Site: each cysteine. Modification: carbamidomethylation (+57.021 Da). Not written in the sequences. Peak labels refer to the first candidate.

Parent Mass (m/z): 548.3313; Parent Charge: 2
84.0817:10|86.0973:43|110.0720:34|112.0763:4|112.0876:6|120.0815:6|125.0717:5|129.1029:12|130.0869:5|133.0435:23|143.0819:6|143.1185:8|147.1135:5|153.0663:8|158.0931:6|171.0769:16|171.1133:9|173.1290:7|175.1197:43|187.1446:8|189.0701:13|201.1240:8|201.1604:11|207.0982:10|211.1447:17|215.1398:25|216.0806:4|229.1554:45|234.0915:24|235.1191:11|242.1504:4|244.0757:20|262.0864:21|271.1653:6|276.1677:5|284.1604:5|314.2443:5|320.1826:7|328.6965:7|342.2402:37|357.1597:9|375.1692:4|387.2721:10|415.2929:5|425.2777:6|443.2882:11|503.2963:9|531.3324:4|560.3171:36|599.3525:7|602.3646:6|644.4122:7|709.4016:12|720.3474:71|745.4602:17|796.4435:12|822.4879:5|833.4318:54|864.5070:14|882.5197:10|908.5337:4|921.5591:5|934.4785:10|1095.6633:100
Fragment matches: y1 175.1197, y3 387.2721, y5 599.3525, b2 171.1133, b3 242.1504, b7 709.4016, b8 822.4879, b9 921.5591, y1-NH3 158.0931, y8-NH3 908.5337, a2 143.1185, prec 1095.6633, immonium L/I 86.0973, immonium R-NH3 112.0876
Possible identities: {"VAAVRPDLVR": "50%", "AVIGDPRLVR": "10%"}
The evidence is split between these peptides.
Neutral mass: 1094.648 Da

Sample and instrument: Species sampled: Streptomyces rimosus subsp. rimosus. Conditions of this sample: material: cells. Cleaved with trypsin. The instrument in this experiment was Q Exactive HF. These are deconvoluted peaks, so an ion of higher charge, the precursor included, can appear at its 1+ m/z.